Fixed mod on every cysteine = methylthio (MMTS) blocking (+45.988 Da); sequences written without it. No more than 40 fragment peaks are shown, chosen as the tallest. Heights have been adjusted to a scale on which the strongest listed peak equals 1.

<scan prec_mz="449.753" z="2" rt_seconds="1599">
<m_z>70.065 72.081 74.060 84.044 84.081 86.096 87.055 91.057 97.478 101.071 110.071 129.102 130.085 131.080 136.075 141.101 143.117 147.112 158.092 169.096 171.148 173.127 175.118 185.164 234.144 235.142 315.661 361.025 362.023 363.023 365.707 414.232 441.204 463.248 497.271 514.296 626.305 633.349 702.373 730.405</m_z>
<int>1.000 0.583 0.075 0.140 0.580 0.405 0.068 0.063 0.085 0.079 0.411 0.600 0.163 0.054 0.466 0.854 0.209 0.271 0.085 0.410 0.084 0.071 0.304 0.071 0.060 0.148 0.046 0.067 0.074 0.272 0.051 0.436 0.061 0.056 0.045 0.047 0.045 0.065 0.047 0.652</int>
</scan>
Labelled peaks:
immonium P	70.065
immonium V	72.081
immonium T	74.060
immonium Q-17	84.044
immonium K-17	84.081
immonium Q	101.071
y1-18	129.102
y1-17	130.085
a2	141.101
y1	147.112
b2	169.096
y2	234.144
y7^2	365.707
y8^2	414.232
y4	463.248
int. PAVQT	497.271
y6	633.349
y7	730.405
ID: APPAVQTSK (prob. 0.99)
Modifications: none
Molecular formula: C39H67N11O13
Matched intensity: 66%
Cleavages seen: 6 of 8
Protein match: Actin-like protein ARP8 (ARP8, Q12386)
Position in protein: 124-132
Protein's organism: Saccharomyces cerevisiae
Measured neutral mass: 897.491 Da

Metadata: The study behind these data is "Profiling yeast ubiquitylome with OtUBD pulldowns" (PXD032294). The sample comes from Saccharomyces cerevisiae. Conditions of this sample: material: whole cell lysate, affinity pulldown eluate; medium: YPD; time: mid-exponential phase. Digestion was done with trypsin. Spectrometer: Q Exactive.